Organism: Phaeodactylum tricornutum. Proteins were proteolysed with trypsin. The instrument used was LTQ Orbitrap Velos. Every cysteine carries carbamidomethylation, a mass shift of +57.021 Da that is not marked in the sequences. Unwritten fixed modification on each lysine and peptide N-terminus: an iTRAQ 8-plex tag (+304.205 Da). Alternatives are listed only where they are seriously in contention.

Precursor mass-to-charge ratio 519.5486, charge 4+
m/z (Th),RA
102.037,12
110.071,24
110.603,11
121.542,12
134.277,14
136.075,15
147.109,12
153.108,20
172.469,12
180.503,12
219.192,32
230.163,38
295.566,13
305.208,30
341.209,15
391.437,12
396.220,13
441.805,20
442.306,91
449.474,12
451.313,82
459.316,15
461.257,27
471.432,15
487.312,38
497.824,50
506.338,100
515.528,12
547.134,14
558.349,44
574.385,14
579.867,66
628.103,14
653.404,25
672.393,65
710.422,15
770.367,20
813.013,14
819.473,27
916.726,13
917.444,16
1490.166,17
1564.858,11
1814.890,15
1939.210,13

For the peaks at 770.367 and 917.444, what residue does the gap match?
The separation is 147.077, consistent with phenylalanine (F) at residue mass 147.068.

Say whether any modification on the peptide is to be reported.
Yes. Modification list: phosphorylation on S1.

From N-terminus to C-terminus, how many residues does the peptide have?
Number of residues: 9.

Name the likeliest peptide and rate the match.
{"S(+79.97)LANFFQKK": "very strong"}

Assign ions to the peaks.
506.338  y3++
442.306  y2++
451.313  y1+
579.867  y4++
672.393  b4-H3PO4+
497.824  y3-NH3++
558.349  b3-H3PO4+
487.312  b2-H3PO4+
305.208  cleaved tag
819.473  b5-H3PO4+
653.404  y5++
770.367  b4+
917.444  b5+
710.422  y6++

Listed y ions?
y1, y2, y3, y4, y5 and y6.